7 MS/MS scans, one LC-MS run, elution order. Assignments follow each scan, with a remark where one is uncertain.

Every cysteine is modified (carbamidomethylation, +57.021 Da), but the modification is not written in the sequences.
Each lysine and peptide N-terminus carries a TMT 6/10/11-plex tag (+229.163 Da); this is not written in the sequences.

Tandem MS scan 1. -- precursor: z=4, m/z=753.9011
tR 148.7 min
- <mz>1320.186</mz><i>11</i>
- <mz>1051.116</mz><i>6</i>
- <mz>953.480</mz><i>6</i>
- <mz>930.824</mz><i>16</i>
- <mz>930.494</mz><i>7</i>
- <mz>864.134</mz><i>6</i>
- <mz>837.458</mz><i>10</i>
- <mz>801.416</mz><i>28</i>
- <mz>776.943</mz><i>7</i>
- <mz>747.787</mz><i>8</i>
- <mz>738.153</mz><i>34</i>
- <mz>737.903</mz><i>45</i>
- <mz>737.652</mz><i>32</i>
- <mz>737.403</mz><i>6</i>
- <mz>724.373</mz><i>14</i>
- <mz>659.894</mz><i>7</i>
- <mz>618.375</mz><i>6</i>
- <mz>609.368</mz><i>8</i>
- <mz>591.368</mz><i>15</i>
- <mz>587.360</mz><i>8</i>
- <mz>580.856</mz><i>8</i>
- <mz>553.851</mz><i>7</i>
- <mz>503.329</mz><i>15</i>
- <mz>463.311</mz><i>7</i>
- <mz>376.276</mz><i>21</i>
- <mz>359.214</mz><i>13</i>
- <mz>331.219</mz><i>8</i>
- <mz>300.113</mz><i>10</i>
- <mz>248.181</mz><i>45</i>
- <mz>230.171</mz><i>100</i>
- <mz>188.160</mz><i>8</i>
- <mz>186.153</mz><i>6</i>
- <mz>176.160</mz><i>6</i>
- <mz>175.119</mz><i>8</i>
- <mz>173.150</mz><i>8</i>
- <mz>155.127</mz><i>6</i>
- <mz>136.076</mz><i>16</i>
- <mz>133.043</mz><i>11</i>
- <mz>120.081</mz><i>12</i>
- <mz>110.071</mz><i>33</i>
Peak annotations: 376.276 = y1; 463.311 = y2; 591.368 = y4; 503.329 = y6^2; 553.851 = y7^2; 618.375 = y8^2; 359.214 = b1; 724.373 = b4; 837.458 = b5; 609.368 = y8-H2O^2; 331.219 = a1; 737.652 = precursor-CH4SO^4; 120.081 = imm(F); 133.043 = imm(C(cam)); 136.076 = imm(Y); 230.171 = cleaved tag; 737.903 = precursor-CH4SO^4 M+1; 738.153 = precursor-CH4SO^4 M+2
Proposed sequence: EYTTICRLESFM(+15.99)ETGKGASK picked at isotope +1
ID confidence: high, 90%
Residues the ladder does not order: Y2-T4, C6-M12, G15-K16, G17-A18

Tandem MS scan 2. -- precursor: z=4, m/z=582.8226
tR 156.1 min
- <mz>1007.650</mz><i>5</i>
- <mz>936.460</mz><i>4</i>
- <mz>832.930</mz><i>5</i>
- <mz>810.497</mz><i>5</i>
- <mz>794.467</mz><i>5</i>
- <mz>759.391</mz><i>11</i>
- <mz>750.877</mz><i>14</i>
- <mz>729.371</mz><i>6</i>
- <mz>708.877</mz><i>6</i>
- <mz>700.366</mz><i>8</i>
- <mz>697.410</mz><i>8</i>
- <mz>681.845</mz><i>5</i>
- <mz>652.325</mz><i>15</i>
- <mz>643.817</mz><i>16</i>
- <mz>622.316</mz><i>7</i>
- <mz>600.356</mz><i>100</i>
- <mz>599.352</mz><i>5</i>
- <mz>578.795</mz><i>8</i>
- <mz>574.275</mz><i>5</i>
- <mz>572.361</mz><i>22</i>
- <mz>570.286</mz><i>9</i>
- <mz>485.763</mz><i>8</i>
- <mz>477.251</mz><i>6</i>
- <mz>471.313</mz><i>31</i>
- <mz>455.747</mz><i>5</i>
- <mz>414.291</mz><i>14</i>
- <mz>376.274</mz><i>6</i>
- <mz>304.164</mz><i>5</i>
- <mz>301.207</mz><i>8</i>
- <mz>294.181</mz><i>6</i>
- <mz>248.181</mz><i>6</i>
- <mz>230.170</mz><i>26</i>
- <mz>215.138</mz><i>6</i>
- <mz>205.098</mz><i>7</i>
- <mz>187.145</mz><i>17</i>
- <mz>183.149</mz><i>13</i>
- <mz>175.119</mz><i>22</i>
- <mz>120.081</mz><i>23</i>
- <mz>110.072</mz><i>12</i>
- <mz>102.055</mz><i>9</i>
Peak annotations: 175.119 = y1; 304.164 = y2; 485.763 = y8^2; 578.795 = y10^2; 652.325 = y11^2; 708.877 = y12^2; 759.391 = y13^2; 301.207 = b1; 414.291 = b2; 471.313 = b3; 600.356 = b4; 697.410 = b5; 810.497 = b6; 477.251 = y8-NH3^2; 570.286 = y10-NH3^2; 643.817 = y11-NH3^2; 750.877 = y13-NH3^2; 572.361 = a4; 187.145 = internal IT-CO; 205.098 = internal FG; 215.138 = internal IT; 102.055 = imm(E); 120.081 = imm(F); 230.170 = cleaved tag
Proposed sequence: ALGEPITLFGEGPAERRER picked at isotope +1
ID confidence: very high, 99%
Residues the ladder does not order: G10-E11, G12-R17

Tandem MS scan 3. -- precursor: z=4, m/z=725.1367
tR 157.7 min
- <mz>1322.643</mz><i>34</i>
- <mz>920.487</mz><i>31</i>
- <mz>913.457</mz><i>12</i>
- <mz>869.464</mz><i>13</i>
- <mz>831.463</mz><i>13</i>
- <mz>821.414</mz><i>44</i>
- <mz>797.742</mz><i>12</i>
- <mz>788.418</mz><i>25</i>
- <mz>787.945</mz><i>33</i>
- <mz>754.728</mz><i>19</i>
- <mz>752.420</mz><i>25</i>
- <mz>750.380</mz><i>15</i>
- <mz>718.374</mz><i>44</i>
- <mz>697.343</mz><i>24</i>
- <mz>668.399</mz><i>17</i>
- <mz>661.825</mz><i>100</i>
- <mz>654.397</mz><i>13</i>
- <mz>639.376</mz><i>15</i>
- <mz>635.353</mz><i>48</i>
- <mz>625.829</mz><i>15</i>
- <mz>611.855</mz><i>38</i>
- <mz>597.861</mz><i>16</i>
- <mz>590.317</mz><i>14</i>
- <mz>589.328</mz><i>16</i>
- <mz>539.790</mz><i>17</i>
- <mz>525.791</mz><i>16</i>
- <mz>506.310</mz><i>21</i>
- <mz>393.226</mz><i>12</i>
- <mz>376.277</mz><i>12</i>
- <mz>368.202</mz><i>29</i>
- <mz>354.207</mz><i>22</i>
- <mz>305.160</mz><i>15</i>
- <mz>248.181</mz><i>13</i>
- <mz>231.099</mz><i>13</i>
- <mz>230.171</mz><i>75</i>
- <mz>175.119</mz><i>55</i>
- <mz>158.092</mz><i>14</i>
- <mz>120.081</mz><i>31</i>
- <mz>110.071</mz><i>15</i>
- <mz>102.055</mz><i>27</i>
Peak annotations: 175.119 = y1; 393.226 = y3; 506.310 = y4; 635.353 = y5; 750.380 = y6; 821.414 = y7; 920.487 = y8; 639.376 = y9^2; 752.420 = y11^2; 787.945 = y12^2; 368.202 = b4^2; 539.790 = b7^2; 1322.643 = b9; 661.825 = b9^2; 697.343 = b10^2; 754.728 = b16^3; 797.742 = b17^3; 158.092 = y1-NH3; 305.160 = y2-NH3; 589.328 = b3-NH3; 718.374 = b4-NH3; 831.463 = b5-NH3; 231.099 = internal TE; 102.055 = imm(E); 120.081 = imm(F); 230.171 = cleaved tag
Proposed sequence: GRYEITEEDAPEKVADEIAFR picked at isotope +1
ID confidence: very high, 99%
Residues the ladder does not order: G1-E4, I5-E7, E8-D9, P11-E12, A19-F20

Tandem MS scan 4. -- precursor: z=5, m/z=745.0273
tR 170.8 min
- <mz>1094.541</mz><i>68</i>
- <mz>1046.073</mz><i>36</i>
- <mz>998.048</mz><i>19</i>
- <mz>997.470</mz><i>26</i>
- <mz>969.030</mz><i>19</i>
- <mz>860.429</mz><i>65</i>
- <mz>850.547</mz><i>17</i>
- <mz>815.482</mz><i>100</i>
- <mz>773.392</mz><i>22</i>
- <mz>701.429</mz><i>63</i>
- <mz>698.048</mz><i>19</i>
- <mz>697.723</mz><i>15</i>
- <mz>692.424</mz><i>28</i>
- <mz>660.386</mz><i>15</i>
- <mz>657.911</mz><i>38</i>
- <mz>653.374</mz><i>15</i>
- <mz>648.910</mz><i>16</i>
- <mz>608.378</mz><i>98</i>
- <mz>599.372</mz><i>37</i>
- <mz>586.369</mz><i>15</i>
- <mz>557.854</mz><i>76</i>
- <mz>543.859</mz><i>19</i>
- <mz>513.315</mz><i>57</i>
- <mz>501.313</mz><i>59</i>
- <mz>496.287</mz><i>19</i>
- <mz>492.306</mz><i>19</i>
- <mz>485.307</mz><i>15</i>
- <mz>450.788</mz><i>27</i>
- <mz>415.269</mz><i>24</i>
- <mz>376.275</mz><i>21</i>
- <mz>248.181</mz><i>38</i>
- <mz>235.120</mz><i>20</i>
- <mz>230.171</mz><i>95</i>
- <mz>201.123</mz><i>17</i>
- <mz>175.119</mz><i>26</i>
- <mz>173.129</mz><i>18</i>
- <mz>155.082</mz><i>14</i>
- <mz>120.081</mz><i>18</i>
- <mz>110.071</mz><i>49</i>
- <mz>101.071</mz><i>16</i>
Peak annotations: 175.119 = y1; 513.315 = y4; 773.392 = y6; 860.429 = y7; 1094.541 = y9; 969.030 = y14^2; 1046.073 = y16^2; 697.723 = y16^3; 415.269 = b4^2; 450.788 = b5^2; 501.313 = b6^2; 557.854 = b7^2; 608.378 = b8^2; 657.911 = b9^2; 701.429 = b10^2; 815.482 = b12^2; 496.287 = y4-NH3; 492.306 = b6-H2O^2; 599.372 = b8-H2O^2; 648.910 = b9-H2O^2; 692.424 = b10-H2O^2; 155.082 = internal PG; 173.129 = internal TV-CO; 201.123 = internal TV; 235.120 = internal PH; 101.071 = imm(Q); 110.071 = imm(H); 120.081 = imm(F); 230.171 = cleaved tag
Proposed sequence: AGNKATLTVSLDPGPLKQFPHSMEPQLR picked at isotope +1
ID confidence: very high, 99%
Residues the ladder does not order: A1-K4, L11-D12, P13-G14, P15-F19, P20-H21, M23-E24, P25-L27

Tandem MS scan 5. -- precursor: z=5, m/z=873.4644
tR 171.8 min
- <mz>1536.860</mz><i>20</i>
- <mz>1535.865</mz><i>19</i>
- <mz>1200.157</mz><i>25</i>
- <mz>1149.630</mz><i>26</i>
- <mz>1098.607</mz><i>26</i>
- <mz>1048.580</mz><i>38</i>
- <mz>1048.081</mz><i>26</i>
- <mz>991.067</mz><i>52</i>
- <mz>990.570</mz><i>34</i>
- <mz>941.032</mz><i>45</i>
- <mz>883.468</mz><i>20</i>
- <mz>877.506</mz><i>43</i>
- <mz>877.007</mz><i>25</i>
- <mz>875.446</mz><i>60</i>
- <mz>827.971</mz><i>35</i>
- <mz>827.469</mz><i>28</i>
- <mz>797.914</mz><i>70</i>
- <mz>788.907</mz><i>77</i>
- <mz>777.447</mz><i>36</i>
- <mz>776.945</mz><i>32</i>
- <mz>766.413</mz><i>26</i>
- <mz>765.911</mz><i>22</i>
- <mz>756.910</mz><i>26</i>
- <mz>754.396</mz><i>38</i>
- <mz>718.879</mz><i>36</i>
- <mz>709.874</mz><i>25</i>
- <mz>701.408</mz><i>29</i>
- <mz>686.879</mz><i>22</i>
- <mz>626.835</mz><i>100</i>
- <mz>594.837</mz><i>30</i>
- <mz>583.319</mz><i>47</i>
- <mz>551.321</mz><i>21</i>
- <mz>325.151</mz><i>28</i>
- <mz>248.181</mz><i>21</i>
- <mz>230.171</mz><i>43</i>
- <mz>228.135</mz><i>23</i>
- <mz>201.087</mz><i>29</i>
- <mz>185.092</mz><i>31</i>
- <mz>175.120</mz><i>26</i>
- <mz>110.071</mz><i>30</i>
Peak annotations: 175.120 = y1; 701.408 = y5; 776.945 = y13^2; 827.469 = y14^2; 877.007 = y15^2; 941.032 = y16^2; 990.570 = y17^2; 1048.081 = y18^2; 1098.607 = y19^2; 583.319 = b7^2; 626.835 = b8^2; 718.879 = b10^2; 754.396 = b11^2; 797.914 = b12^2; 1535.865 = y13-NH3; 709.874 = b10-H2O^2; 788.907 = b12-H2O^2; 185.092 = internal SP; 201.087 = internal AE; 228.135 = internal VQ; 230.171 = cleaved tag; 777.447 = y13^2 M+1; 827.971 = y14^2 M+1; 877.506 = y15^2 M+1; 991.067 = y17^2 M+1; 1048.580 = y18^2 M+1; 1536.860 = y13-NH3 M+1
Proposed sequence: M(+15.99)KGSASESPSASVAEATTTDVQVTPTALLQLDREQIR picked at isotope +1
ID confidence: high, 90%
Residues the ladder does not order: M1-E7, P9-S10, V13-T18, P25-D32, R33-I36

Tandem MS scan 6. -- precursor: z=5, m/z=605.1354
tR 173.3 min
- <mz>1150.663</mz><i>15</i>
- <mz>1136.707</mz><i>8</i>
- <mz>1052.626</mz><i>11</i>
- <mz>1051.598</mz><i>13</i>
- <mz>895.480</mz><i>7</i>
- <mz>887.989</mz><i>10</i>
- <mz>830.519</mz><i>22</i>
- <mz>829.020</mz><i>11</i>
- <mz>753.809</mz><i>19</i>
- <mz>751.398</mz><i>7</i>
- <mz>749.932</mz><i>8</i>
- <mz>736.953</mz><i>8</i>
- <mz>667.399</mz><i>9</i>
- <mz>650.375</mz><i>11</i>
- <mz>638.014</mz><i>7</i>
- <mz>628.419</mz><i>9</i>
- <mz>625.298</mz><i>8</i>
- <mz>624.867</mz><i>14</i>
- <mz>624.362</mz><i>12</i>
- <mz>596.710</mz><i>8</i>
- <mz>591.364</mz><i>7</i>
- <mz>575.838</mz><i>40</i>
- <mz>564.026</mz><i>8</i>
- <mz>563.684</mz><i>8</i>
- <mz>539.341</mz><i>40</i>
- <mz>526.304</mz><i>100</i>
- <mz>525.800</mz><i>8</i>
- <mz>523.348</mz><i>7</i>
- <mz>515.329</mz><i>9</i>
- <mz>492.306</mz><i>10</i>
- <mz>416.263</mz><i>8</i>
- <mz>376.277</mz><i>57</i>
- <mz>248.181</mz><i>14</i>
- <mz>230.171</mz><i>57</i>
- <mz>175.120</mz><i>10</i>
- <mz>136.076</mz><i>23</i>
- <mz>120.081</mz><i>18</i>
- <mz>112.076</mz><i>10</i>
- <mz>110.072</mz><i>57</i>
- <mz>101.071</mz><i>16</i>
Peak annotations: 376.277 = y1; 539.341 = y2; 667.399 = y3; 895.480 = y5; 1051.598 = b4; 526.304 = b4^2; 1150.663 = b5; 575.838 = b5^2; 624.362 = b6^2; 749.932 = b9^2; 887.989 = b11^2; 638.014 = b12^3; 650.375 = y3-NH3; 625.298 = internal PPPGFE; 101.071 = imm(Q); 110.072 = imm(H); 120.081 = imm(F); 136.076 = imm(Y); 230.171 = cleaved tag; 624.867 = b6^2 M+1
Proposed sequence: KYWDVPPPGFEHITPMQYK picked at isotope +1
ID confidence: very high, 99%
Residues the ladder does not order: K1-D4, P7-G9, F10-E11, I13-T14, P15-M16

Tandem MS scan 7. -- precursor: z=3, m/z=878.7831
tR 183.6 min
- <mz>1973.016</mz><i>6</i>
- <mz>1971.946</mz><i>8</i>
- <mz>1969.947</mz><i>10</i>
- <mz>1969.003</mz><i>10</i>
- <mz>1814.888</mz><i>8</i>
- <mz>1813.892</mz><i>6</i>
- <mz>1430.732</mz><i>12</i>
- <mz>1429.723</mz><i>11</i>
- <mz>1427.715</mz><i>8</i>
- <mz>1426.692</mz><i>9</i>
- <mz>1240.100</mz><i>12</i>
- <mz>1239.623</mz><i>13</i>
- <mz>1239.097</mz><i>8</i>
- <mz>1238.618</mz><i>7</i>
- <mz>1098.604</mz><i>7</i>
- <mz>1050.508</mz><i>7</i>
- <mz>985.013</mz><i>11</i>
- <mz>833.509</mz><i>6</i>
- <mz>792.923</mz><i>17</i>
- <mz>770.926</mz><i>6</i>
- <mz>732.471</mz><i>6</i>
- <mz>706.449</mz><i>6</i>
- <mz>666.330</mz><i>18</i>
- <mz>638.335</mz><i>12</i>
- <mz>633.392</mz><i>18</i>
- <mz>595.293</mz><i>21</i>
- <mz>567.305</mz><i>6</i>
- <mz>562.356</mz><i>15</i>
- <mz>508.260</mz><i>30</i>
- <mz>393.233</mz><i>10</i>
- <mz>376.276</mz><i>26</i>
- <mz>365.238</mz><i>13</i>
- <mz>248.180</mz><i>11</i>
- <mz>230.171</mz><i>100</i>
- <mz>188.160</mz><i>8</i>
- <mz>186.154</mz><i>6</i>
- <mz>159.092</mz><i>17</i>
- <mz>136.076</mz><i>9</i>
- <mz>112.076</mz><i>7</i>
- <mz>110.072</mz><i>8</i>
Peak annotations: nothing assigned
Proposed sequence: no reliable match

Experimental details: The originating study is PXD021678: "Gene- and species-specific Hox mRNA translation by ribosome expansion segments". The specimen is from Mus musculus. Sample conditions: strain: C3H/10T1/2; material: cell lysate; extract: 4xS1m aptamer RNA pulldown, RNase A eluate. The peptides result from digestion with trypsin. Fragment spectra were generated by HCD and measured on LTQ Orbitrap Elite.